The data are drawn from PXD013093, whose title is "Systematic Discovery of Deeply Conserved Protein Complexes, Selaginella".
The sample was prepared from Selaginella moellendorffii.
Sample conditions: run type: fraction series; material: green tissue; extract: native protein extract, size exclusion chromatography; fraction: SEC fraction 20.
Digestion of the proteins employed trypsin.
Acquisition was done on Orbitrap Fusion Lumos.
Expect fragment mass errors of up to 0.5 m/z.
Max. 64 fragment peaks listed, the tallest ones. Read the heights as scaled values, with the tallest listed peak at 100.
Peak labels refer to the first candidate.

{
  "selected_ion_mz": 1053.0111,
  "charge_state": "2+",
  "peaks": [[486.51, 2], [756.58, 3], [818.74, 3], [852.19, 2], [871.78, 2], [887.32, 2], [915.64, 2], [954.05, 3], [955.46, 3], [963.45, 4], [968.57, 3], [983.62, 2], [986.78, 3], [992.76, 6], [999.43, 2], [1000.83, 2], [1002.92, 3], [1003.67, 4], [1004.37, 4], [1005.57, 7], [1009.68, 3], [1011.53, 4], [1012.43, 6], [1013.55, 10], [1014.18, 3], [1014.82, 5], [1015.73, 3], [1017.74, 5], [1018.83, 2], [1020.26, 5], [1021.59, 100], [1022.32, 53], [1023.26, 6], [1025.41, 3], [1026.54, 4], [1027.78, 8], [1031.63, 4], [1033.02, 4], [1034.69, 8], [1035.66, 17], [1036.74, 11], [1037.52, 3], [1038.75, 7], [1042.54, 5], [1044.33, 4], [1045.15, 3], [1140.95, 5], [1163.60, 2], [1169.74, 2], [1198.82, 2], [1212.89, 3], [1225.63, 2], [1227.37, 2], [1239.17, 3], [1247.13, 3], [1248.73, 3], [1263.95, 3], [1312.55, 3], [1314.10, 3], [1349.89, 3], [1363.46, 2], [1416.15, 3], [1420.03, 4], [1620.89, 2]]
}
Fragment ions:
756.58: b6
983.62: y9-H2O
999.43: b8-H2O
Top hit: LRDELENM(+15.99)SSEEAVPLTR, probability 60%
Observed mass: 2104.008 Da